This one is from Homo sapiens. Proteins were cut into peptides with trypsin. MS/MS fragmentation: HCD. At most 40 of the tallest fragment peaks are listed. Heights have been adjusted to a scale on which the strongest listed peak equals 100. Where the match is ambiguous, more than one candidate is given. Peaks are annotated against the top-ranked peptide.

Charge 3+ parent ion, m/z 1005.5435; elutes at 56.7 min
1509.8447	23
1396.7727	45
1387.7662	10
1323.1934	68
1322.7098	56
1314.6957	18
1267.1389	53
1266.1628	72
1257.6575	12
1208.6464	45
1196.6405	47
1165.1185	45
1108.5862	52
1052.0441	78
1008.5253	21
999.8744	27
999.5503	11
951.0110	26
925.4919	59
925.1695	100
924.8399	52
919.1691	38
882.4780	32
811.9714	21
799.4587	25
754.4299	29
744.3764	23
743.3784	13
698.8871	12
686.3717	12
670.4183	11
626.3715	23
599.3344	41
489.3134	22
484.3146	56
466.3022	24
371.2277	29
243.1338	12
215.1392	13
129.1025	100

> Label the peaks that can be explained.
y4: 489.3134
y5 +H: 626.3715
y6 +Q: 754.4299
y7 +Q: 882.4780
y10 +SNI: 1196.6405
y12 +SL: 1396.7727
y12++: 698.8871
y13 +L: 1509.8447
y14++ +I: 811.9714
y16++ +YD: 951.0110
y17++ +D: 1008.5253
y18++ +S: 1052.0441
y19++ +L: 1108.5862
y20++ +L: 1165.1185
y21++ +S: 1208.6464
y22++ +D: 1266.1628
y23++ +L: 1322.7098
y24+++ +K: 924.8399
b2 +LE: 243.1338
b3 +K: 371.2277
b4 +L: 484.3146
b5 +D: 599.3344
b6 +S: 686.3717
b7 +L: 799.4587
y1-H2O: 129.1025
y22-NH3++: 1257.6575
b4-H2O: 466.3022
b13-H2O++: 744.3764
a2: 215.1392
precursor-H2O+++: 999.5503
precursor-NH3+++: 999.8744
y24+++ iso1: 925.1695

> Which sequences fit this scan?
LEKLDSLLSDYDILSLSNIQQHSVRK (99%)